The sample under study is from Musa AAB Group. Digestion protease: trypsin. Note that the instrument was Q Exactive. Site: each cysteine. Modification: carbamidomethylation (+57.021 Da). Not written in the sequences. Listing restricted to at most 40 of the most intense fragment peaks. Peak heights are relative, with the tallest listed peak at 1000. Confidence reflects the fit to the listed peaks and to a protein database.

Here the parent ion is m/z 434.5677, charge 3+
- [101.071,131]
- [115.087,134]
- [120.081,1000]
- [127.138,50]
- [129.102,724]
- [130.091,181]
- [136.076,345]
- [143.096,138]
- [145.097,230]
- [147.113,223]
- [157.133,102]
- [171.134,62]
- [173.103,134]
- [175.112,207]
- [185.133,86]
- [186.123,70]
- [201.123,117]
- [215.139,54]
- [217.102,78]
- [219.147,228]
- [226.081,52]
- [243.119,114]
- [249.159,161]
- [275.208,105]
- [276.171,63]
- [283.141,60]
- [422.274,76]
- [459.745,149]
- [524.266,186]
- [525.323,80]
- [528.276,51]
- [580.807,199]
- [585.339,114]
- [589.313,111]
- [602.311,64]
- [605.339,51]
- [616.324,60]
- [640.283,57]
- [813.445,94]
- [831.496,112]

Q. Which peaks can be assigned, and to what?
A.
* 101.071 = imm(Q)
* 120.081 = imm(F)
* 129.102 = y1-H2O+
* 136.076 = imm(Y)
* 147.113 = y1+
* 219.147 = a2+
* 275.208 = y2+
* 422.274 = y3+
* 528.276 = y8++
* 585.339 = y4+
* 813.445 = y6+

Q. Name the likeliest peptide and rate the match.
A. VFNQDLYFKK 0.99

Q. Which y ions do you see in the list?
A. y1, y2, y3, y4, y6 and y8.

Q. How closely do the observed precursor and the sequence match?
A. Calculated m/z 434.5678 implies an error of -0.2 ppm.